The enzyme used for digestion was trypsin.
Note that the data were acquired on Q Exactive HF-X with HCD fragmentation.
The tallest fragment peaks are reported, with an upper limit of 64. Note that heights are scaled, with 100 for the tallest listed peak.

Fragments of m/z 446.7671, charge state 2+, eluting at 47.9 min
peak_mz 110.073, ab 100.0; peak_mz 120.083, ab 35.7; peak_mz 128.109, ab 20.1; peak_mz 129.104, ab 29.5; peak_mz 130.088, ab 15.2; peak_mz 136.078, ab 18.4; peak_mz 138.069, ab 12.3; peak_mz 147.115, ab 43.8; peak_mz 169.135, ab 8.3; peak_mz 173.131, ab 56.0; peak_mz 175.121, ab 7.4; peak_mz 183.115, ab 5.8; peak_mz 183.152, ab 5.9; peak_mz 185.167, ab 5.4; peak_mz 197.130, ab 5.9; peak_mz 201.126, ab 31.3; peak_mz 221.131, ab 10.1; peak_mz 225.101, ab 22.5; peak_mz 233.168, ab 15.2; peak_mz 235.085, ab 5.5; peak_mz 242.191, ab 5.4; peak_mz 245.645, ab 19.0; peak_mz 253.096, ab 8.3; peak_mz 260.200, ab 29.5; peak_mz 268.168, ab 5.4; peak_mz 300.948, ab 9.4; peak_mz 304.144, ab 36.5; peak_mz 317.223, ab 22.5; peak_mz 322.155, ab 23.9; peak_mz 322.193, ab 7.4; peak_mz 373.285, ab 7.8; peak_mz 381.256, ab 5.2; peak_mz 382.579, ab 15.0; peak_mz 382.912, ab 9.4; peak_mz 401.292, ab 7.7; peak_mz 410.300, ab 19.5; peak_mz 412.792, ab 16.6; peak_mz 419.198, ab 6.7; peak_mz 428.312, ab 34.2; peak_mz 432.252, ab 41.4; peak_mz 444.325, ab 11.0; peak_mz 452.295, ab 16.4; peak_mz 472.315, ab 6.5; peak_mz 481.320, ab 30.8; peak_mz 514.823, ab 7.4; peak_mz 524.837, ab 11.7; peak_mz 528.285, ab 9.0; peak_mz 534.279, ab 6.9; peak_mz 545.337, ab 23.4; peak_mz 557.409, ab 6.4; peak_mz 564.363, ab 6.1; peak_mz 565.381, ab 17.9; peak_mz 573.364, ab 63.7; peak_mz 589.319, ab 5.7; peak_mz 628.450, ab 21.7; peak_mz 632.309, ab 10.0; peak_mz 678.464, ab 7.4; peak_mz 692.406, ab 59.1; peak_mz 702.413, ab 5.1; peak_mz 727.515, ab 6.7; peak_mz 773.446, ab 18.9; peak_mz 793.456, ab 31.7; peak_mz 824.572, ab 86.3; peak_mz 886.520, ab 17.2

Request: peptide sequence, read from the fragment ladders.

At charge 2+, a precursor m/z of 446.7671 gives a neutral mass of 891.520 Da.

y ladder, read from the C-terminal end, beginning with water plus a proton (19.018):
y1 147.115: +128.097 = K
y2 260.200: +113.085 = L/I
y3 317.223: +57.023 = G
y4 432.252: +115.029 = maybe D
y5 545.337: +113.085 = L/I
y6 692.406: +147.069 = F
y7 793.456: +101.050 = T
Subtract the last y ion from the whole peptide (MH+): 99.07 = V

Partial sequence: VTFL[115.029 Da]GLK. L = Leu or Ile.

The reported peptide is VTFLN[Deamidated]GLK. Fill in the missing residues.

115.029 Da is N[Deamidated], whose residues add up to 115.027.
Calculated mass 891.507 Da; observed 891.520 Da.

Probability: 0.99
Fragment matches:
| m/z | ion |
|---|---|
| 120.083 | immonium F |
| 129.104 | y1-H2O |
| 130.088 | y1-NH3 |
| 147.115 | y1 |
| 173.131 | a2 |
| 183.115 | b2-H2O |
| 201.126 | b2 |
| 242.191 | y2-H2O |
| 260.200 | y2 |
| 317.223 | y3 |
| 432.252 | y4 |
| 545.337 | y5 |
| 692.406 | y6 |
| 793.456 | y7 |